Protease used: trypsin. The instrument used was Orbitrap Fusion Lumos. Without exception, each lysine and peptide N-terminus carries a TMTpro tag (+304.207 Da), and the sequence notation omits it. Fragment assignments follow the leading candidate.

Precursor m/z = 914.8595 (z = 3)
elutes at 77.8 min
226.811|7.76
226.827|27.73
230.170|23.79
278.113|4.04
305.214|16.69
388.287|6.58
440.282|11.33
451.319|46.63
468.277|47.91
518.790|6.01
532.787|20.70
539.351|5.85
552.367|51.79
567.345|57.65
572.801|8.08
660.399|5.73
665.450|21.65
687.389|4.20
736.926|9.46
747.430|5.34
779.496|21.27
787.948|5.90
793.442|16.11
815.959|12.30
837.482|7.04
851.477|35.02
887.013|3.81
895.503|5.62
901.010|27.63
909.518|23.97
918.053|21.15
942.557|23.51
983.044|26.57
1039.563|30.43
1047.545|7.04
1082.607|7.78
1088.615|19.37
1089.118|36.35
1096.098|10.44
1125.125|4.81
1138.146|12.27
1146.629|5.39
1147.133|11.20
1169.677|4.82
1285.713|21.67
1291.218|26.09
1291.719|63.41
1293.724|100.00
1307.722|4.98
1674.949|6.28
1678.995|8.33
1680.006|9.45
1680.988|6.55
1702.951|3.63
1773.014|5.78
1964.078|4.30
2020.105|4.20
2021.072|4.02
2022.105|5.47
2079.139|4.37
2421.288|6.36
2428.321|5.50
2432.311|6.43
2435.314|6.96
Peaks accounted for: 451.319 y1+, 552.367 y2+, 665.450 y3+, 779.496 y4+, 942.557 y5+, 1169.677 y8+, 1678.995 y13+, 918.053 y14++, 1088.615 y17++, 1138.146 y18++, 468.277 b1+, 567.345 b2+, 793.442 b4+, 532.787 b6++, 687.389 b9++, 736.926 b10++, 815.959 b12++, 851.477 b13++, 901.010 b14++, 1964.078 b15+, 1039.563 b16++, 1096.098 b17++, 1146.629 b18++, 1047.545 b6-NH3+, 572.801 b7-NH3++, 440.282 a1+, 539.351 a2+, 278.113 YN internal, 305.214 intact tag, 1089.118 y17++ iso1, 1147.133 b18++ iso1, 1680.006 y13+ iso1
Putative IDs:
  YVPEDRPIVVTGAVYNLTK | 0.99
Chemical formula: C114[13C]14H206N26[15N]4O35; Monoisotopic mass: 2741.5613 Da; Mass error: -1.7 ppm; Share of listed intensity explained: 58%; Backbone bonds with an ion: 15 of 18; Measured neutral mass: 2741.557 Da; Residues the ladder does not order: P3-E4, P7-V9